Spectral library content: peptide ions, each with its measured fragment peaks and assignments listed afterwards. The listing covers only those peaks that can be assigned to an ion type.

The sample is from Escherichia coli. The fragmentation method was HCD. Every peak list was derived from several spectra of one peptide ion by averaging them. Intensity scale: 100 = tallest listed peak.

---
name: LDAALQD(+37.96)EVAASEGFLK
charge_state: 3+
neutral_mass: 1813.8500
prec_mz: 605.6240
m_z: [101.071, 102.055, 115.087, 120.081, 129.102, 130.086, 143.082, 147.113, 159.077, 201.124, 217.082, 229.118, 258.109, 260.197, 274.104, 300.155, 407.268, 464.288, 657.786, 680.364, 722.840, 751.403, 758.358, 784.875, 793.877, 794.377, 822.440, 842.382, 851.393]
RelativeIntensity: [11, 10, 13, 100, 53, 58, 12, 77, 15, 51, 12, 65, 30, 39, 15, 22, 11, 21, 10, 18, 10, 16, 10, 11, 10, 12, 15, 11, 13]
assignment: ["Imm-Q", "Imm-E", "int(AA-CO)", "Imm-F", "y1-H2O", "y1-NH3", "int(AA)", "y1", "int(AS)", "a2", "int(SE)", "b2", "int(DAA)", "y2", "int(SEG)", "b3", "y3", "y4", "y12-NH3++", "y6", "y13++", "y7", "y14++", "y15-H2O++", "y15++", "y15++ 13C", "y8", "y16-H2O++", "y16++"]
Estimated probability: 99%

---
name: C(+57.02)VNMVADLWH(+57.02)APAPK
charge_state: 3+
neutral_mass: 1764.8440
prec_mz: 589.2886
m_z: [104.053, 110.072, 129.102, 130.087, 133.043, 143.118, 147.113, 159.091, 171.113, 203.121, 214.119, 218.096, 226.154, 231.116, 232.111, 244.165, 246.090, 260.106, 266.125, 286.140, 315.203, 339.191, 357.122, 374.150, 412.255, 434.216, 483.293, 488.771, 546.286, 581.803, 631.338, 677.372, 696.860, 745.365, 753.881, 863.452, 976.532, 1091.561, 1162.601, 1261.669]
RelativeIntensity: [4, 5, 12, 3, 21, 4, 8, 9, 3, 5, 3, 17, 7, 3, 100, 33, 19, 16, 4, 3, 3, 3, 3, 14, 14, 3, 11, 4, 4, 12, 10, 12, 6, 3, 6, 9, 5, 7, 16, 5]
assignment: ["Imm-M", "Imm-H", "y1-H2O", "y1-NH3", "a1", "int(VA-CO)", "y1", "Imm-W", "int(VA)", "int(MV-CO)", "int(VN)", "int(NM-CO)", "y2-H2O", "int(MV)", "a2", "y2", "int(NM)", "b2", "int(H(+57.02)A)", "int(VAD)", "y3", "y6++", "b3-NH3", "b3", "y4", "int(H(+57.02)APA)", "y5", "y8++", "y9++", "y10++", "y11++", "y6", "y12++", "y13-NH3++", "y13++", "y7", "y8", "y9", "y10", "y11"]
Estimated probability: 99%

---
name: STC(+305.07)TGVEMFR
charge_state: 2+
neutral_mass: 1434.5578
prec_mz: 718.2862
m_z: [120.081, 158.093, 161.092, 171.077, 175.119, 189.087, 305.161, 322.188, 453.228, 582.271, 709.281, 738.361, 821.400, 839.409, 1247.487]
RelativeIntensity: [6, 4, 38, 12, 30, 39, 6, 18, 29, 53, 19, 100, 5, 93, 8]
assignment: ["Imm-F", "y1-NH3", "a2", "b2-H2O", "y1", "b2", "y2-NH3", "y2", "y3", "y4", "p-H2O++", "y6", "y7-H2O", "y7", "y8"]
Estimated probability: 99%